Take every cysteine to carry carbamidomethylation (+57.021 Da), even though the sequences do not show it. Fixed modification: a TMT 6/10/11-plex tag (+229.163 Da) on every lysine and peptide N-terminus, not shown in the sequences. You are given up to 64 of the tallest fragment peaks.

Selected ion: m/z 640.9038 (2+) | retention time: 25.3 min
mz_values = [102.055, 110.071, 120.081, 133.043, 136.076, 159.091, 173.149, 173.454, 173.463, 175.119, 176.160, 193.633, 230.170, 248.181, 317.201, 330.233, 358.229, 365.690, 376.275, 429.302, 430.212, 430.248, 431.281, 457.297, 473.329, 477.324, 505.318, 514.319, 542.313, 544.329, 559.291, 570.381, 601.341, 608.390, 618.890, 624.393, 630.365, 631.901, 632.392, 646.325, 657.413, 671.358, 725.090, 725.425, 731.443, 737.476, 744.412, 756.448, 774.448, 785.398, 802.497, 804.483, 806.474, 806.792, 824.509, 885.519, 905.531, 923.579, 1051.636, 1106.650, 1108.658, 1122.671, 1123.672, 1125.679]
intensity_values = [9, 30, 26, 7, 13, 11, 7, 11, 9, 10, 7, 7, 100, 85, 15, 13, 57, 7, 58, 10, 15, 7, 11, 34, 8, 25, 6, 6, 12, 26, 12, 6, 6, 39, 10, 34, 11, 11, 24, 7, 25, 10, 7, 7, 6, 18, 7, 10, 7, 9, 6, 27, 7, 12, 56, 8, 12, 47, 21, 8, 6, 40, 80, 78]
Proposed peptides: {"QVSLFTK": 0.99}
Modified residues: only the fixed ones | Molecular formula: C54[13C]8H103N11[15N]2O15 | Calculated monoisotopic mass: 1279.7906 Da | Precursor mass error: +1.9 ppm | Backbone bonds with an ion: 6 of 6 | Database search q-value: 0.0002 | Protein's organism: Homo sapiens | Measured neutral mass: 1279.793 Da
Fragment assignments: imm(F) 120.081, cleaved tag 230.170, a1+ 330.233, b1+ 358.229, y1+ 376.275, a2+ 429.302, b2+ 457.297, y2+ 477.324, b3+ 544.329, y3+ 624.393, prec-H2O++ 631.901, prec-NH3++ 632.392, b4+ 657.413, y4+ 737.476, b5+ 804.483, y5+ 824.509, b6+ 905.531, y6+ 923.579

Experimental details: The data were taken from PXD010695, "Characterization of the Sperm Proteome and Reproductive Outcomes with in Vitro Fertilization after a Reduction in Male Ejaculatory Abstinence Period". Sample source (organism): Homo sapiens. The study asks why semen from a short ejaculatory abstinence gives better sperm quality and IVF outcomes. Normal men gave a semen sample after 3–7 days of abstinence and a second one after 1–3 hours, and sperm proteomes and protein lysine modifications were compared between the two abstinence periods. Sample conditions: material: sperm from semen; clinical group: normal. Proteins were cut into peptides with trypsin. The instrument in this experiment was Orbitrap Fusion; ions were fragmented by HCD.